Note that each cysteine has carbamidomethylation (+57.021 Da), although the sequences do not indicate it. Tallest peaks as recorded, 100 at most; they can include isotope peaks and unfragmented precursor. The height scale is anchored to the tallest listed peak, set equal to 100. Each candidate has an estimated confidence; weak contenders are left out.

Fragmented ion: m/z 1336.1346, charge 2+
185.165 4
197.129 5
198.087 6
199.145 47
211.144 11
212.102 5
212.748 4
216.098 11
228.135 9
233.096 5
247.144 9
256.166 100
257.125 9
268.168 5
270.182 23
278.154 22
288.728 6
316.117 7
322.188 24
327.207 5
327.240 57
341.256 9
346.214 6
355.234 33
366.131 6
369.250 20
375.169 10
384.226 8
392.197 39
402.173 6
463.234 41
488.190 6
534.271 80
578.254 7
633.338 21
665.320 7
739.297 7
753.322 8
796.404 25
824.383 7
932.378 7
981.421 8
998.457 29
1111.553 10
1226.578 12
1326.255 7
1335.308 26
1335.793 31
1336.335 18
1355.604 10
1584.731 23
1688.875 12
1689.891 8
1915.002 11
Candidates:
* VVGVINTDGTMTQEDISDYVAANMK (99%)
Modifications: none | Elemental formula: C112H183N29O42S2 | Precursor mass error: +1.1 ppm | Share of listed intensity explained: 69% | Backbone bonds with an ion: 13 of 24 | Measured neutral mass: 2670.255 Da | Cleavage: one end was not made by the enzyme
Fragment annotation:
internal NT-H2O: 198.087
b(2): 199.145
internal NT: 216.098
internal IN: 228.135
internal TM: 233.096
b(3): 256.166
internal AAN: 257.125
internal GVI: 270.182
y(2): 278.154
a(4): 327.240
b(4): 355.234
internal SDY: 366.131
internal VGVI: 369.250
y(3)-NH3: 375.169
internal GVIN: 384.226
y(3): 392.197
y(4): 463.234
y(5): 534.271
y(6): 633.338
y(7): 796.404
y(9): 998.457
y(10): 1111.553
y(11): 1226.578
y(14): 1584.731

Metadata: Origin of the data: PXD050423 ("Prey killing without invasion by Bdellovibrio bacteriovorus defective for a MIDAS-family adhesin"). Conditions of this sample: organism: Escherichia coli prey with Bdellovibrio bacteriovorus predator; strain: B. bacteriovorus HD100 Δbd0875 on E. coli S17-1; material: empty bdelloplasts enriched by Percoll gradient; genotype: predator deletion of bd0875 (MIDAS adhesin). Proteolytic enzyme: trypsin. Data were collected with HCD fragmentation on Q Exactive.